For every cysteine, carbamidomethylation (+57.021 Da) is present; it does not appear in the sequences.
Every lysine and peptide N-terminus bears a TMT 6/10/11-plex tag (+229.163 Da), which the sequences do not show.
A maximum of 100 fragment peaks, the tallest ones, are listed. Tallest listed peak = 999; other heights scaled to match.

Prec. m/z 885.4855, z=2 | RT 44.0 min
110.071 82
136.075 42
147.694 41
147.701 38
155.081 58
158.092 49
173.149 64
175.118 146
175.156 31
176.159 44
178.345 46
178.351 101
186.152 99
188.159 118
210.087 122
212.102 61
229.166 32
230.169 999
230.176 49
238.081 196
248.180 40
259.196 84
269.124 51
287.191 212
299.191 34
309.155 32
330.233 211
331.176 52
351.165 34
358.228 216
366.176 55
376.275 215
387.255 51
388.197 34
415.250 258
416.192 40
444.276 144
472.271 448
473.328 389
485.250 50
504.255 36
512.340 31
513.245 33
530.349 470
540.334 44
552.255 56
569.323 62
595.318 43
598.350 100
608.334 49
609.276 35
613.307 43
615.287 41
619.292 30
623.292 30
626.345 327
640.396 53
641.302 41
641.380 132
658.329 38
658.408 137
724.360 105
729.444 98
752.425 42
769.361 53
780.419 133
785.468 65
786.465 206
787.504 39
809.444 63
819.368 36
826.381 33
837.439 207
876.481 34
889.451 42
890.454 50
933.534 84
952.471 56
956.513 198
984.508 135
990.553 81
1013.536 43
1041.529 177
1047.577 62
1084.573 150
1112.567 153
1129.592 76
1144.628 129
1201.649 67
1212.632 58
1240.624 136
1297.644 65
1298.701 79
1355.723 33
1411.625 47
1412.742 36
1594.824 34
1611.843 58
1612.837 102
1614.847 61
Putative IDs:
  GAGGPGPGGFGAQGPK - 99%
Modified residues: only the fixed ones; Elemental formula: C73[13C]8H126N20[15N]2O22; Calculated mass: 1768.9626 Da; Intensity explained: 72%; Cleavages seen: 15 of 15; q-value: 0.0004; Measured neutral mass: 1768.956 Da; Specificity: one end was not made by the enzyme; Stretches of unproven order: none
Interpreted peaks: 155.08 [int(GP)] | 212.10 [int(GGP)] | 230.17 [whole tag] | 259.20 [a1] | 269.12 [int(GGPG)] | 287.19 [b1] | 309.16 [int(GPGP)] | 330.23 [a2] | 358.23 [b2] | 366.18 [int(PGPGG)] | 376.28 [y1] | 387.26 [a3] | 415.25 [b3] | 416.19 [int(PGGFG)] | 444.28 [a4] | 472.27 [b4] | 473.33 [y2] | 512.34 [y3-H2O] | 513.25 [int(PGPGGF)] | 530.35 [y3] | 569.32 [b5] | 598.35 [a6] | 608.33 [b6-H2O] | 626.35 [b6] | 640.40 [y4-H2O] | 641.38 [y4-NH3] | 658.41 [y4] | 729.44 [y5] | 752.43 [a8] | 780.42 [b8] | 786.47 [y6] | 809.44 [a9] | 837.44 [b9] | 876.48 [p-H2O^2] | 933.53 [y7] | 956.51 [a10] | 984.51 [b10] | 990.55 [y8] | 1013.54 [a11] | 1041.53 [b11] | 1047.58 [y9] | 1084.57 [a12] | 1112.57 [b12] | 1144.63 [y10] | 1201.65 [y11] | 1212.63 [a13] | 1240.62 [b13] | 1297.64 [b14] | 1298.70 [y12] | 1355.72 [y13] | 1412.74 [y14]

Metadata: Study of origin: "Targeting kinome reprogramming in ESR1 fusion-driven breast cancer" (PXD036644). The study's record names Homo sapiens and Mus musculus. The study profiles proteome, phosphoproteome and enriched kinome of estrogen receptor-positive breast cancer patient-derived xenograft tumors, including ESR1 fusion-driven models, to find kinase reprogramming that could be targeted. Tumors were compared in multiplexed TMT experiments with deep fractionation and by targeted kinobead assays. Experimental condition: material: patient-derived xenograft tumor; clinical group: ER-positive breast cancer; fraction: 04. The peptides result from digestion with trypsin. Setup: LTQ Orbitrap, HCD.